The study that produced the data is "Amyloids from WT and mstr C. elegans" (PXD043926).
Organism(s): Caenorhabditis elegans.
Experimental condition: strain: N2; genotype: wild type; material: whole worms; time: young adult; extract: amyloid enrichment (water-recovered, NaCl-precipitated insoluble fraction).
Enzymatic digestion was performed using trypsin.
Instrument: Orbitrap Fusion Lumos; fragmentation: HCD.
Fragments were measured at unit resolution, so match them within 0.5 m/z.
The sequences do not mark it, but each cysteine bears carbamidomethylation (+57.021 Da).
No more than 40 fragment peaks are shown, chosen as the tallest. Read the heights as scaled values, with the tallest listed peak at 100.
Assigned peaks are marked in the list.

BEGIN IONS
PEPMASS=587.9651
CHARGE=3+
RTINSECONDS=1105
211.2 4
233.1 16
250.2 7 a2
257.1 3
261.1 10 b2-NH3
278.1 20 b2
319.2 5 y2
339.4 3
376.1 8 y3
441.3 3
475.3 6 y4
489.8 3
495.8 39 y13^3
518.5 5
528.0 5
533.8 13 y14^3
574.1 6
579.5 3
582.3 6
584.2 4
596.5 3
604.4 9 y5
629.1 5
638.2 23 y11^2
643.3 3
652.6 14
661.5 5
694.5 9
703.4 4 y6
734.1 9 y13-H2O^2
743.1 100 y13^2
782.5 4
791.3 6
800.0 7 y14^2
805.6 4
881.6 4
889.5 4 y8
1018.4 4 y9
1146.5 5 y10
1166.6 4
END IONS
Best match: YNPLKKEGEVEVGHY
Estimated confidence: very high
Not ruled out: n/a
PTMs: none
Monoisotopic mass: 1760.8733 Da
Explained intensity: 69%
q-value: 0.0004
Protein match: RNAi-Induced Longevity (ril-1, O17694)
Position in protein: 125-139
Protein's organism: Caenorhabditis elegans
Measured neutral mass: 1760.873 Da
Residues the ladder does not order: P3-L4, G8-E9, H14-Y15